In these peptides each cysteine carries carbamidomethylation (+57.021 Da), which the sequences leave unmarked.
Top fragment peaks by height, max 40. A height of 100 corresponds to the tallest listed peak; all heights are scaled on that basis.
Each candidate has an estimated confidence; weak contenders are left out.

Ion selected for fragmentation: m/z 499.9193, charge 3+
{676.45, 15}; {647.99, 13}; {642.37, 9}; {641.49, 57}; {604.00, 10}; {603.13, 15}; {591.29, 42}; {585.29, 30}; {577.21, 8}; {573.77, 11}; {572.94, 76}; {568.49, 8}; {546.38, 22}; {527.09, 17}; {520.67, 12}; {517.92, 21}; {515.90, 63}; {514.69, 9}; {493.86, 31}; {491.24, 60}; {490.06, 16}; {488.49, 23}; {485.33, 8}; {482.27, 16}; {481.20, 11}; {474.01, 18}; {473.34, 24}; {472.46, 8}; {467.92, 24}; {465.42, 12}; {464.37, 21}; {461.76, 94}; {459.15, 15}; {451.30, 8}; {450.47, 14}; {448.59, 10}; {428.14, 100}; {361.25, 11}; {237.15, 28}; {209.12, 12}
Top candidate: DTHNPRPTDFLGK
Confidence in the match: almost certain, 99%
Other possibilities: none found
Formula: C65H100N20O21; Theoretical neutral mass: 1496.7372 Da; Precursor mass error: -0.7 ppm; Explained intensity: 54%; Backbone bonds with an ion: 9 of 12; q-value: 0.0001; Protein match: NADH dehydrogenase [ubiquinone] 1 alpha subcomplex subunit 6 (A0A8W8IPF4); Neutral mass: 1496.736 Da; Residues whose order the peaks leave open: P5-R6, P7-D9
Assignments:
361.25  b6^2
428.14  y11^3
461.76  y12^3
464.37  y4
493.86  precursor-H2O^3
515.90  y9^2
517.92  b9^2
572.94  y10^2
591.29  b10^2
641.49  y11^2
647.99  b11^2
676.45  b12^2

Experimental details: Derived from Magallana gigas. The sample: material: gill mitochondria; extract: phosphoprotein-enriched mitochondrial proteins. Digestion protease: trypsin. Fragments were measured at unit resolution, so match them within 0.5 m/z.